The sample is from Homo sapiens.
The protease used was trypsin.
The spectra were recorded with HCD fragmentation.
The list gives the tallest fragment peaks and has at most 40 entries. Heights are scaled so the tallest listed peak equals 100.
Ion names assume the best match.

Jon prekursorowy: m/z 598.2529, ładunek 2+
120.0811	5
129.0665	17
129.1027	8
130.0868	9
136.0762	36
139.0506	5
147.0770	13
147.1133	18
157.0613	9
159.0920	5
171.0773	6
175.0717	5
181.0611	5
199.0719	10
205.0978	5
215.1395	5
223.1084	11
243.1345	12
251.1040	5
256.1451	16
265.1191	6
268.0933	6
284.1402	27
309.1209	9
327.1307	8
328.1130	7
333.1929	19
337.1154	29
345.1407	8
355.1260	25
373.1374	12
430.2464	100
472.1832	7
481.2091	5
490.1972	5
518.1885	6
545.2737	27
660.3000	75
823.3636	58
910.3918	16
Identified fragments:
147.1133,y1 +K
333.1929,y2 +W
430.2464,y3 +P
545.2737,y4 +D
660.3000,y5 +D
823.3636,y6 +Y
910.3918,y7 +S
199.0719,b2 +(pyro)-QS
373.1374,b4 +SS
129.1027,y1-H2O
130.0868,y1-NH3
181.0611,b2-H2O
268.0933,b3-H2O
355.1260,b4-H2O
518.1885,b5-H2O
171.0773,a2
345.1407,a4
147.0770,internal SS-CO
157.0613,internal SS-H2O
175.0717,internal SS
223.1084,internal SY-CO
251.1040,internal SY
256.1451,internal PW-CO
284.1402,internal PW
328.1130,internal DDP
136.0762,imm(Y)
159.0920,imm(W)
Putative peptide: (pyro)-QSSSYDDPWK, 0.99
PTMs: cyclisation to pyroglutamate on the N-terminus; Chemical formula: C53H70N12O20; Calculated monoisotopic mass: 1194.4829 Da; Intensity explained: 82%; Bonds covered: 8 of 9; Protein match: RalBP1-associated Eps domain-containing protein 1 (REPS1, Q96D71)